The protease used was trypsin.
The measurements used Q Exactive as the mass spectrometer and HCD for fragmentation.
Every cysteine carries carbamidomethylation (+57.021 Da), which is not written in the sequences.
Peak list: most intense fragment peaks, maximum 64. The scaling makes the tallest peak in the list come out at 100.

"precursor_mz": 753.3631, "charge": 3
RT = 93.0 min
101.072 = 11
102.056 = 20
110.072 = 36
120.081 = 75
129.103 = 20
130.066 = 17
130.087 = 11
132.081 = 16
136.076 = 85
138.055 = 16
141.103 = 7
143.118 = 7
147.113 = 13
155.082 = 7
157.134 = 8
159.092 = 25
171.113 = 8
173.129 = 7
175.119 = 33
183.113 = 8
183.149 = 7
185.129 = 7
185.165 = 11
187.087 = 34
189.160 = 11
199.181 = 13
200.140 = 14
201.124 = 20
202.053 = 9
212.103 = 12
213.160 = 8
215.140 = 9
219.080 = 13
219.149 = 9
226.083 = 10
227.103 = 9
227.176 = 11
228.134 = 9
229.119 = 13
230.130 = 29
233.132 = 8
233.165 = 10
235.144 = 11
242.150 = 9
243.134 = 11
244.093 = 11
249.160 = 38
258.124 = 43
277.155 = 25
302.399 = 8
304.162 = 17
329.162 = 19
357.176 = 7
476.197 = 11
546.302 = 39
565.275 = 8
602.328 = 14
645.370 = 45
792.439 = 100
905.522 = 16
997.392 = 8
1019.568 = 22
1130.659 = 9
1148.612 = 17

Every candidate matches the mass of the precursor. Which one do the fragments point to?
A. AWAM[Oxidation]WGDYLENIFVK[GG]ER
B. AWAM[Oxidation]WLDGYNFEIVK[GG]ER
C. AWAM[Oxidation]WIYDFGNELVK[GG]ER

Select A (AWAM[Oxidation]WGDYLENIFVK[GG]ER).

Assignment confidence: near certain
Peak identities: immonium E 102.056, immonium F 120.081, immonium Y 136.076, immonium W 159.092, y1 175.119, internal NI-CO 200.140, internal LE-CO 215.140, internal AM[Oxidation] 219.080, internal EN-H2O 226.083, internal NI 228.134, a2 230.130, internal LE 243.134, internal EN 244.093, internal YL-CO 249.160, b2 258.124, internal YL 277.155, y2 304.162, b3 329.162, internal LEN 357.176, b4 476.197, y3 546.302, y4 645.370, y5 792.439, y6 905.522, b8 997.392, y7 1019.568, y8 1148.612